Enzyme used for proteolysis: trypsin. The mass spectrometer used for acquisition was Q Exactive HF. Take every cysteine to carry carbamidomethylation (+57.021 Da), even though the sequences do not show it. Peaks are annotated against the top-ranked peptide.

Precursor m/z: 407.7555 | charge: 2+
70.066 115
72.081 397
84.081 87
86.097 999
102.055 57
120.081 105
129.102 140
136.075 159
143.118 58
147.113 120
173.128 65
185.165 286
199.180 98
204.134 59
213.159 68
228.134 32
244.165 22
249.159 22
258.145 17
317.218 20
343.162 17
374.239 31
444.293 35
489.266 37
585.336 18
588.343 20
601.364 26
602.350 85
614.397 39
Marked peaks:
147.113	y1+
204.134	y2+
317.218	y3+
374.239	y4+
489.266	y5+
602.350	y6+
213.159	b2+
129.102	y1-H2O+
185.165	a2+
228.134	internal-GLG
343.162	internal-N[Deamidated]GLG
72.081	immonium V
84.081	immonium K-NH3
86.097	immonium L/I
Proposed sequence: VILN[Deamidated]GLGK (0.99)
Precursor mass error: +0.5 ppm; Bond coverage: 6 of 7; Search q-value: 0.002; Neutral mass: 813.496 Da; Residues whose order the peaks leave open: V1-I2